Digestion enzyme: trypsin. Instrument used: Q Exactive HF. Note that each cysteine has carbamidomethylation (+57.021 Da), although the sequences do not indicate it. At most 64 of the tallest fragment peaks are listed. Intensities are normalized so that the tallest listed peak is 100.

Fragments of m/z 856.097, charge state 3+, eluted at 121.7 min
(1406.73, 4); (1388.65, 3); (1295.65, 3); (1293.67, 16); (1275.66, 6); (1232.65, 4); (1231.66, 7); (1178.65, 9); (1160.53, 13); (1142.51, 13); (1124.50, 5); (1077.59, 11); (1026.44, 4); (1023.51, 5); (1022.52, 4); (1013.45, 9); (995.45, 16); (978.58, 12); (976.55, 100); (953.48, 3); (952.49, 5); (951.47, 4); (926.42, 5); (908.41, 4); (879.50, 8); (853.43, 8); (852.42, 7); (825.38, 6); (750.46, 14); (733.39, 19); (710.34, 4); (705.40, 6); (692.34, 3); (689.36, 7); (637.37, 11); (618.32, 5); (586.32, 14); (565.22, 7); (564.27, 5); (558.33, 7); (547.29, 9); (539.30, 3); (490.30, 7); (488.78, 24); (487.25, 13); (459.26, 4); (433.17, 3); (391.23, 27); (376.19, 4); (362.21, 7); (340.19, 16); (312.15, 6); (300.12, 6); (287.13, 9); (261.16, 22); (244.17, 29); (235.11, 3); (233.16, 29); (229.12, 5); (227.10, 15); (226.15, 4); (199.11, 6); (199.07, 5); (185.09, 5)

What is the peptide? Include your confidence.
FLTGQYDTSFIDTTPELFVFPK (0.99)

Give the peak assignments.
internal TP at 199.11 | y2-H2O at 226.15 | internal PE at 227.10 | internal ID at 229.12 | a2 at 233.16 | internal SF at 235.11 | y2 at 244.17 | b2 at 261.16 | internal TGQ at 287.13 | internal PEL at 340.19 | b3 at 362.21 | internal FID at 376.19 | y3 at 391.23 | internal PELF at 487.25 | y8^2 at 488.78 | y4 at 490.30 | y9^2 at 539.30 | b5 at 547.29 | internal PELFV at 586.32 | y5 at 637.37 | b6-H2O at 692.34 | b6 at 710.34 | internal PELFVF at 733.39 | y6 at 750.46 | b7 at 825.38 | y7 at 879.50 | b8-H2O at 908.41 | b8 at 926.42 | y8 at 976.55 | b9-H2O at 995.45 | b9 at 1013.45 | y9 at 1077.59 | b10-H2O at 1142.51 | b10 at 1160.53 | y10 at 1178.65 | y11-H2O at 1275.66 | y11 at 1293.67 | b12 at 1388.65

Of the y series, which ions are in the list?
y2, y3, y4, y5, y6, y7, y8, y9, y10 and y11.

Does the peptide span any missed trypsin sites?
Count: 0.